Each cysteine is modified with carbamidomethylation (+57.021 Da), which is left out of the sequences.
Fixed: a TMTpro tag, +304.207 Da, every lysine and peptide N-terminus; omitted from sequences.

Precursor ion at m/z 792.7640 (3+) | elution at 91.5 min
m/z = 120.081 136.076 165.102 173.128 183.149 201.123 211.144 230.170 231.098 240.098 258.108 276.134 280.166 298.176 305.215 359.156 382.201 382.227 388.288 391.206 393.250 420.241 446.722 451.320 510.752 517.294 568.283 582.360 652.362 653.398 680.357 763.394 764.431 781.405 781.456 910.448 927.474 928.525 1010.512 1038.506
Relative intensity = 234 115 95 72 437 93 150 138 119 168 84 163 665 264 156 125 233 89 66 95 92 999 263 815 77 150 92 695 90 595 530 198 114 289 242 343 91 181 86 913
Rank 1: DPYTEQPISLFQAMK
Estimated probability: 99%
PTMs: only the fixed ones
Mass error: +0.4 ppm
Explained intensity: 87%
Cleavages seen: 11 of 14
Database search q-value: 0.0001
Species: Rattus norvegicus
Observed mass: 2375.270 Da
Fragment matches: 420.241 [b1], 1038.506 [b6], 451.320 [y1], 582.360 [y2], 280.166 [int PIS-H2O], 653.398 [y3], 680.357 [b3], 183.149 [int PI-CO], 910.448 [b5], 781.405 [b4], 298.176 [int PIS], 781.456 [y4], 120.081 [F immonium], 763.394 [b4-H2O], 928.525 [y5], 240.098 [int EQ-H2O], 276.134 [int FQ], 305.215 [cleaved tag], 517.294 [b2], 211.144 [int PI], 359.156 [int TEQ], 231.098 [int TE], 136.076 [Y immonium], 764.431 [y4-NH3], 201.123 [int IS], 652.362 [a3], 1010.512 [a6], 258.108 [int EQ], 173.128 [int IS-CO]

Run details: The sample under study is from Rattus norvegicus. Sample conditions: material: whole brain. Digest: trypsin. Acquired on Orbitrap Fusion with HCD.